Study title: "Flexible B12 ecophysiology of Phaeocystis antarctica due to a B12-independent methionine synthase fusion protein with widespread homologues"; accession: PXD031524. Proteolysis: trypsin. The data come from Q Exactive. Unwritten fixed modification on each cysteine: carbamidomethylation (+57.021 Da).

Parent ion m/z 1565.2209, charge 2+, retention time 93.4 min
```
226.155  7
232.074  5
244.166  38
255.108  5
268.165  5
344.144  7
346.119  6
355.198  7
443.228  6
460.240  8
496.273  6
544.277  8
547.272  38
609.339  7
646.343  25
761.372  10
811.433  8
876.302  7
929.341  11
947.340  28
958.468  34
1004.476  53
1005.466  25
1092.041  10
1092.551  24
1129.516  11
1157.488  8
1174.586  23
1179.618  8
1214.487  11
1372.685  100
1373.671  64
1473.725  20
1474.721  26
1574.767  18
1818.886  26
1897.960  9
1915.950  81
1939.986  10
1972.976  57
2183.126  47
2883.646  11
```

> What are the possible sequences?
LDDEEGGCAPLGPPFTTPTGIGWDVSSEPK
Estimated probability: 0.99
Close rivals: none found

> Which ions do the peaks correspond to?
[(226.155, "y2-H2O"), (232.074, "int(CA)"), (244.166, "y2"), (268.165, "int(PLG)"), (344.144, "b3"), (346.119, "int(GGCA)"), (355.198, "y3-H2O"), (443.228, "int(PPFT)"), (460.240, "y4"), (544.277, "int(PPFTT)"), (547.272, "y5"), (609.339, "int(PLGPPF)"), (646.343, "y6"), (761.372, "y7"), (876.302, "b8"), (929.341, "b9-H2O"), (947.340, "b9"), (958.468, "y18++"), (1004.476, "y9"), (1092.041, "y21++"), (1092.551, "y21++ 13C"), (1157.488, "b11"), (1174.586, "y11"), (1214.487, "b12"), (1372.685, "y13"), (1473.725, "y14"), (1474.721, "y14 13C"), (1574.767, "y15"), (1818.886, "y17"), (1897.960, "y18-H2O"), (1915.950, "y18"), (1972.976, "y19"), (2183.126, "y21")]

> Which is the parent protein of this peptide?
Uncharacterized protein (PANT1444_LOCUS19374, A0A7S0NE89), residues 90 to 119.